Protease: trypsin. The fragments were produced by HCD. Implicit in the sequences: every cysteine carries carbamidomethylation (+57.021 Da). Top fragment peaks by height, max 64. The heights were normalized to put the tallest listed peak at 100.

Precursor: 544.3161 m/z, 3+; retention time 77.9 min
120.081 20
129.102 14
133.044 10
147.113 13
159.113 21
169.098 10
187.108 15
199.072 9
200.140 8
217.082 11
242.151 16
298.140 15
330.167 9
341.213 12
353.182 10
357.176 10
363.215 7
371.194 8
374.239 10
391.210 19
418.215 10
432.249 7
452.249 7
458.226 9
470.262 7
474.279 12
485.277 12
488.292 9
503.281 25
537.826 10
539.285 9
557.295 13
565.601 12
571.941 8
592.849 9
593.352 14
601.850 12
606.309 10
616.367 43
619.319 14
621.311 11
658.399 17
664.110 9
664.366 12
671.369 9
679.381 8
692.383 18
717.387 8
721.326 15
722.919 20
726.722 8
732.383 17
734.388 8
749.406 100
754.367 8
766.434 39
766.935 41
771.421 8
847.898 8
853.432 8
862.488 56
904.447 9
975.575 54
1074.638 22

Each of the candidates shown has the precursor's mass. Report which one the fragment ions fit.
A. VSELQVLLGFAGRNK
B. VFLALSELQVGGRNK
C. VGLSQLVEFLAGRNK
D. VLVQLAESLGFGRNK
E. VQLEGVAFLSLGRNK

A, which is VSELQVLLGFAGRNK.

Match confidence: almost certain, 99%
Peak identities:
120.08 imm F
129.10 y1-18
147.11 y1
159.11 a2
169.10 b2-18
187.11 b2
199.07 internal SE-18
217.08 internal SE
242.15 internal LQ
298.14 b3-18
330.17 internal SEL
353.18 internal ELQ-18
371.19 internal ELQ
458.23 internal SELQ
470.26 internal ELQV
474.28 y4
488.29 y9(2+)
537.83 y10(2+)
539.29 b5-18
557.30 b5
601.85 y11(2+)
658.40 y12(2+)
692.38 y6
722.92 y13(2+)
732.38 y7-17
749.41 y7
766.43 y14(2+)
766.94 y14(2+) M+1
862.49 y8
975.58 y9
1074.64 y10